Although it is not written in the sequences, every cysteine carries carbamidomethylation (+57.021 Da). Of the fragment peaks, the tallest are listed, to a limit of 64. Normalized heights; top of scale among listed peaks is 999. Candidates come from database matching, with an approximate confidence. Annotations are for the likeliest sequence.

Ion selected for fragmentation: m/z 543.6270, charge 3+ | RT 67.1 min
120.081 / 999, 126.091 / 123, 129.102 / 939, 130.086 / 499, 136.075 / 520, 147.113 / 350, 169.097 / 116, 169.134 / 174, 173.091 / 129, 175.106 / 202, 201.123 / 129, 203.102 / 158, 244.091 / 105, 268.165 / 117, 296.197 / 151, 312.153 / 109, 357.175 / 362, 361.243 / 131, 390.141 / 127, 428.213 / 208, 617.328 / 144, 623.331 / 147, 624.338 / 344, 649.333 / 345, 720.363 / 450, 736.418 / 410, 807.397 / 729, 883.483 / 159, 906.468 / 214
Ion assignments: 147.11 y_1 | 361.24 y_3 | 649.33 y_5 | 720.36 y_6 | 807.40 y_7 | 906.47 y_8 | 244.09 b_2 | 357.18 b_3 | 428.21 b_4 | 624.34 b_6 | 129.10 y_1-18 | 130.09 y_1-17 | 169.10 internal AP | 268.17 internal APV | 296.20 internal PVV | 390.14 internal CQT
Sequence: QDIAPVVVSACQTLK
Assignment confidence: 0.99
Modified residues: only the fixed ones; Error: -0.7 ppm; Matched intensity: 60%; Backbone bonds with an ion: 10 of 14; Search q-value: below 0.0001; Measured neutral mass: 1627.859 Da; Residues whose order the peaks leave open: Q1-D2, P5-V6, C11-Q12, T13-L14

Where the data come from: Sample organism: Streptococcus mutans serotype C. Sample conditions: material: cytoplasmic membrane; medium: Terleckyj defined medium; genotype: sfp deletion. Proteolytic enzyme: trypsin. Tandem mass spectra were obtained on Q Exactive HF.